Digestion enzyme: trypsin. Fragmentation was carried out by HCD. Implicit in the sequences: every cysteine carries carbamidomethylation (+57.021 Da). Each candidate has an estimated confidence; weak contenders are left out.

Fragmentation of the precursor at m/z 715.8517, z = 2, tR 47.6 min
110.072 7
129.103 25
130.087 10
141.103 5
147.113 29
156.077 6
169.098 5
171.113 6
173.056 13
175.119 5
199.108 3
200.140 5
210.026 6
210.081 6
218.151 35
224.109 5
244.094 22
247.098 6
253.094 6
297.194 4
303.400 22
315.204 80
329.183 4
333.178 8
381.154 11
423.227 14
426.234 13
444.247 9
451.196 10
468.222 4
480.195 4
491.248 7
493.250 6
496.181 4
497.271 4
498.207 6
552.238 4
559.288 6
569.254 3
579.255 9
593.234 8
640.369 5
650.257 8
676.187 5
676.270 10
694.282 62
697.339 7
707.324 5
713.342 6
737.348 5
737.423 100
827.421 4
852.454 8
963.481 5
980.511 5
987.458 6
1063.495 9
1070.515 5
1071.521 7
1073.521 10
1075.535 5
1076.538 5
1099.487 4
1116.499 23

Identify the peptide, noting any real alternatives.
  TPDHQDPPVEPAK	99%

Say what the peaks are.
110.07  H immonium
129.10  y1-H2O
130.09  y1-NH3
141.10  int PA-CO
147.11  y1
169.10  int PA
171.11  a2
199.11  b2
200.14  y2-H2O
218.15  y2
244.09  int QD
253.09  int DH
297.19  y3-H2O
315.20  y3
381.15  int DHQ
423.23  int PPVE
426.23  y4-H2O
444.25  y4
451.20  b4
496.18  int DHQD
559.29  y10++
579.26  b5
593.23  int PDHQD
640.37  y6
676.27  b6-H2O
694.28  b6
737.42  y7
852.45  y8
963.48  y9-NH3
980.51  y9
987.46  b9
1116.50  b10

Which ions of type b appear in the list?
b2, b4, b5, b6, b9 and b10.